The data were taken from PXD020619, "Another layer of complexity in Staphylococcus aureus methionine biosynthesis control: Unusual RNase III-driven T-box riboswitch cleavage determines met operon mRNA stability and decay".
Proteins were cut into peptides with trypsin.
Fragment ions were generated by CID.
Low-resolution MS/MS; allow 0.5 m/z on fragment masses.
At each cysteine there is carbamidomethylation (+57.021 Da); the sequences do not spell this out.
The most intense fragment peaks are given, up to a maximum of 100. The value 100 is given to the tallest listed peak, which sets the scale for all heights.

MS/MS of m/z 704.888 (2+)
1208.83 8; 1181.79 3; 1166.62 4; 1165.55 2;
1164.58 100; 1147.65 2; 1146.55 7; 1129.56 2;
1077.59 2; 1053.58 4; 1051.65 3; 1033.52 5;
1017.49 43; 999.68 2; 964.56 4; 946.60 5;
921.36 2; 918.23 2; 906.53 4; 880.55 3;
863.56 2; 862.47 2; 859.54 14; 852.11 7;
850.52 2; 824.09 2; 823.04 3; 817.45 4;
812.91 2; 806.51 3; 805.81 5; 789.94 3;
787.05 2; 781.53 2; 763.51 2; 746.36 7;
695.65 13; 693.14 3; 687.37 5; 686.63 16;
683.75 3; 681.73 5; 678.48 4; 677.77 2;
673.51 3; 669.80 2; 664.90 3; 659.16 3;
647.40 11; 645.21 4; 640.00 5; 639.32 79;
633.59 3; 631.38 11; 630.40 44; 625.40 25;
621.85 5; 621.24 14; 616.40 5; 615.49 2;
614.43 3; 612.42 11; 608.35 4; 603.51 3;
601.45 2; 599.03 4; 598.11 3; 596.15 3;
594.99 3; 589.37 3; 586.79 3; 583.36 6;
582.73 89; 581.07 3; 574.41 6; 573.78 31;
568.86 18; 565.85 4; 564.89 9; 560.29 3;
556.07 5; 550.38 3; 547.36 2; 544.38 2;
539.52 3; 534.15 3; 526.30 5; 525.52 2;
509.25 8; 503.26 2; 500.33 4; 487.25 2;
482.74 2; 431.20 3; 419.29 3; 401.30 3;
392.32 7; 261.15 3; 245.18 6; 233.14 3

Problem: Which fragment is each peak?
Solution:
ion	m/z
y2 +IL	245.18
y3 +F	392.32
y5 +SA	550.38
y8 +KDL	906.53
y11 +STN	1208.83
b5	503.26
b6 +K	631.38
b7 +D	746.36
b8 +L	859.54
b9 +S	946.60
b10 +A	1017.49
b10²⁺	509.25
b11 +F	1164.58
b11²⁺	582.73
b12²⁺ +I	639.32
b6-NH3	614.43
b11-H2O	1146.55
b11-H2O²⁺	573.78
b12-H2O²⁺	630.40
p-H2O²⁺	695.65
b11 isotope	1165.55

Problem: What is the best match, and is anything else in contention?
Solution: SISTNKDLSAFIL
Posterior probability: 99%

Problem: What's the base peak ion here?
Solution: The identity of the m/z 1164.58 peak is b11: the first 11 residues (SISTNKDLSAF), charge 1+.

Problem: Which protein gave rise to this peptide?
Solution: ATP-dependent protease ATPase subunit HslU (hslU, A6QGF4), residues 455 to 467.

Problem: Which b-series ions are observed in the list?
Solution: b5, b6, b7, b8, b9, b10, b11 and b12.